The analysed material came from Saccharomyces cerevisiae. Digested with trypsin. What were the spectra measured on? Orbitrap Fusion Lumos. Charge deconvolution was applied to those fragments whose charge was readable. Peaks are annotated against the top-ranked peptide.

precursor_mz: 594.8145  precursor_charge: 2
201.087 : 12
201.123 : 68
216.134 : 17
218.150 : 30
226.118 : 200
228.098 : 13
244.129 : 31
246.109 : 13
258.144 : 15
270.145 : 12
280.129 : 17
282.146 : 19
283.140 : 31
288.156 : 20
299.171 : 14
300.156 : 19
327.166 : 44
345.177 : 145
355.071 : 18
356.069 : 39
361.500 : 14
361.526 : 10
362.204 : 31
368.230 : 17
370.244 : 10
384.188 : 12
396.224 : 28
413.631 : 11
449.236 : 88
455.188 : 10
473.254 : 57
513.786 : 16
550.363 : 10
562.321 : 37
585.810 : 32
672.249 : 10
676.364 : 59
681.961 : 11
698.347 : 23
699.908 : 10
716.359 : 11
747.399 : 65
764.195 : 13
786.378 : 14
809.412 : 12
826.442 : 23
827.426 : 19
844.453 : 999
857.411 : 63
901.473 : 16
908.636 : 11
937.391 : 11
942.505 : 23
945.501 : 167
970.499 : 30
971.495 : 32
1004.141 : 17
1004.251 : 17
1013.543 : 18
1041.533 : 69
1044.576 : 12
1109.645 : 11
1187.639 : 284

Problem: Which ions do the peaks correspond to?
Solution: y3 (362.20) | y4 (449.24) | y5 (562.32) | y6 (676.36) | y7 (747.40) | y8 (844.45) | y9 (945.50) | y9++ (473.25) | y10 (1044.58) | b3 (244.13) | b4 (345.18) | b9 (827.43) | y2-NH3 (258.14) | y8-H2O (826.44) | y10-H2O++ (513.79) | b3-H2O (226.12) | b4-H2O (327.17) | b9-H2O (809.41) | a3 (216.13) | precursor-H2O++ (585.81) | internal VT (201.12) | internal TPA (270.15) | internal PAN (283.14) | internal SVT (288.16) | internal ANI (299.17) | internal TPAN (384.19) | internal PANI (396.22)

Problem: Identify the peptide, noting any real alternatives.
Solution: GSVTPANISSQK, 0.99